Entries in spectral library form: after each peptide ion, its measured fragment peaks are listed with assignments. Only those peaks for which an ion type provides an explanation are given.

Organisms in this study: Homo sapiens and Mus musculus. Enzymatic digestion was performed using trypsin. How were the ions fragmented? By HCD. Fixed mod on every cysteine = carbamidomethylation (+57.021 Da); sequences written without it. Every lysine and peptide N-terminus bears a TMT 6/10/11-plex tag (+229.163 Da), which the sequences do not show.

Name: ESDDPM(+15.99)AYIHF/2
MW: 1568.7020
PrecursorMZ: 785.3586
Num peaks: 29
110.071 39 Imm-H
136.075 15 Imm-Y
223.156 2 internal IH-CO
230.169 19 cleaved tag
245.094 5 internal PM(+15.99)
251.149 8 internal IH
285.133 12 y2-H2O
303.144 48 y2
316.130 4 internal PM(+15.99)A
331.215 3 a1
359.211 4 b1
416.227 4 y3
496.217 4 y8-H2O(2+)
561.271 18 b3
648.303 6 a4
658.283 3 b4-H2O
676.298 100 b4
773.346 7 b5
830.415 3 y7-CH4SO
856.385 7 b6-CH4SO
920.380 4 b6
927.423 18 b7-CH4SO
973.404 3 b7-H2O
991.420 17 b7
1090.490 24 b8-CH4SO
1126.485 5 a8
1154.482 9 b8
1203.571 8 b9-CH4SO
1267.565 3 b9
Assignment confidence: near certain, 99%

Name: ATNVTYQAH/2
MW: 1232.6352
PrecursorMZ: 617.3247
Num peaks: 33
110.071 32 Imm-H
136.075 25 Imm-Y
156.076 100 y1
200.103 2 internal QA
209.103 12 y2-H2O
227.114 31 y2
230.170 56 cleaved tag
237.123 4 internal TY-CO
265.119 3 internal TY
273.213 7 a1
292.130 7 internal YQ
301.206 16 b1
337.161 4 y3-H2O
338.146 10 y3-NH3
355.172 3 y3
374.259 2 a2
402.255 9 b2
488.303 4 a3
516.297 46 b3
518.236 2 y4
587.370 18 a4
608.811 2 p-NH3(2+)
615.365 43 b4
688.418 5 a5
698.402 24 b5-H2O
716.412 51 b5
851.477 8 a6
861.463 9 b6-H2O
879.474 22 b6
979.538 6 a7
990.501 3 b7-NH3
1007.532 22 b7
1078.568 5 b8
Assignment confidence: near certain, 99%